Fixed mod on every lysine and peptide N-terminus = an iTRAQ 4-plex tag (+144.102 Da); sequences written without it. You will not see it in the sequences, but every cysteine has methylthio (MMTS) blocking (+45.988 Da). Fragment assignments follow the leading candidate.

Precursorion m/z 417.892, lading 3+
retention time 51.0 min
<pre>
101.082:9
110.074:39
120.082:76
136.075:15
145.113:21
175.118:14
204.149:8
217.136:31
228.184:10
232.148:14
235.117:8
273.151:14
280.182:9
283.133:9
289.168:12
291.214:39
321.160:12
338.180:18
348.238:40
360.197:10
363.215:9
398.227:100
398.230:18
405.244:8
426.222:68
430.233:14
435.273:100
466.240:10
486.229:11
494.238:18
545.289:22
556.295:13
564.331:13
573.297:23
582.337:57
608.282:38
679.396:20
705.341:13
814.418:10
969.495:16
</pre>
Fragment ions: 291.21 is y1 +K; 348.24 is y2 +G; 435.27 is y3 +S; 582.34 is y4 +F; 679.40 is y5 +P; 289.17 is b2 +SG; 426.22 is b3 +H; 573.30 is b4 +F; 564.33 is y4-H2O; 204.15 is a1; 398.23 is a3; 110.07 is H immonium; 120.08 is F immonium
Matches: {"SGHFPFSGK": 0.99}
PTMs: only the fixed ones | Formula: C53[13C]6H86N14[15N]2O14 | Calculated mass: 1250.6651 Da | Cleavages seen: 7 of 8 | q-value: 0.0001

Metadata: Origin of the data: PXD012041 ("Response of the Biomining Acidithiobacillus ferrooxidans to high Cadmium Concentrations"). The sample comes from Acidithiobacillus ferrooxidans ATCC 53993. The digest was prepared with trypsin. The instrument was TripleTOF 5600.